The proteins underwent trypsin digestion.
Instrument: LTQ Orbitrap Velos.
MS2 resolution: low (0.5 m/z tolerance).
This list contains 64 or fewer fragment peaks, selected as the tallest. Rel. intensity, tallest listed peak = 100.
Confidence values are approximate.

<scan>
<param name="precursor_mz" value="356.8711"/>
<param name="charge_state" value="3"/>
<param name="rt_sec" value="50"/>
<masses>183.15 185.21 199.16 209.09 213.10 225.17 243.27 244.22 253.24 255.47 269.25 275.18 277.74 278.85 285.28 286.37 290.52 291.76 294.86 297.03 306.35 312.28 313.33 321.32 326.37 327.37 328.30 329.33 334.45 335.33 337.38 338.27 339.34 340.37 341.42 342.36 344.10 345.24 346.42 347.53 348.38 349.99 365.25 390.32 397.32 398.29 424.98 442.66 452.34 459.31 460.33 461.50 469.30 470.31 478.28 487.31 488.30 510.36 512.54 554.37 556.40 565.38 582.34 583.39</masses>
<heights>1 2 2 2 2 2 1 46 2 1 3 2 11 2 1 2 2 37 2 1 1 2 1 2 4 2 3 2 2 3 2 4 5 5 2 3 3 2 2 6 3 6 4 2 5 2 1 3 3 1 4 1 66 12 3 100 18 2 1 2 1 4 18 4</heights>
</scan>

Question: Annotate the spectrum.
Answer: 487.31 y4, 469.30 b5, 244.22 y4^2, 291.76 b6^2, 488.30 y4 isotope, 582.34 b6, 470.31 b5 isotope, 583.39 b6 isotope, 390.32 y3, 275.18 y2

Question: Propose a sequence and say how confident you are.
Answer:
1) IAGINIPDQK | 99%

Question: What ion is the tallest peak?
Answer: m/z 487.31: y4, the last 4 residues (PDQK), charge 1+.